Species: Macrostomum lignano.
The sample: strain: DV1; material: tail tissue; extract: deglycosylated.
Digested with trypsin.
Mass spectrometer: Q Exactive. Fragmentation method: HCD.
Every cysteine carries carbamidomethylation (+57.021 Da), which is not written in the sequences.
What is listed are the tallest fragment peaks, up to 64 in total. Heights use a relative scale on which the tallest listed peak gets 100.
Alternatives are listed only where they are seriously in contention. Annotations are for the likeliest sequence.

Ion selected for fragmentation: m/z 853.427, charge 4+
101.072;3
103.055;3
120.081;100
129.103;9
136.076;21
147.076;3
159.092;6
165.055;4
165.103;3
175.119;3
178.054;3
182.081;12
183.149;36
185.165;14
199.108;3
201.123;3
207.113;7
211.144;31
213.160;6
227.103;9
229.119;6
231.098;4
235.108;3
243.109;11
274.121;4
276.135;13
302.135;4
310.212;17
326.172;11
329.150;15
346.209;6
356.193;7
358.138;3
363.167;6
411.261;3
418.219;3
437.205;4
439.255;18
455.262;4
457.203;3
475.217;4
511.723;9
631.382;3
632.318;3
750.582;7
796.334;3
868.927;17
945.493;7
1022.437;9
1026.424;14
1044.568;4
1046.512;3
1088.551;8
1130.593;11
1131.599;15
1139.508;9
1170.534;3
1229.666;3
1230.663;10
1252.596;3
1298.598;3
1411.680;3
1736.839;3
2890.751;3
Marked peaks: 101.07 Q immonium; 129.10 y1-H2O; 136.08 Y immonium; 207.11 a2; 235.11 b2; 346.21 y3; 631.38 y6; 868.93 y16++; 1022.44 b9; 1170.53 y11; 1298.60 y12; 1411.68 y13; 1736.84 y16
Sequence: YASICQQNGLVPIVEPEVLQDGDHDLATAQK selected as M+2
Conf.: probable
Molecular formula: C147H234N40O51S
Monoisotopic mass: 3407.6667 Da
Intensity explained: 16%
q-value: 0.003
Residues whose order the peaks leave open: Y1-A2, S3-G9, L10-E15, P16-V18, D21-D25, L26-T28, A29-K31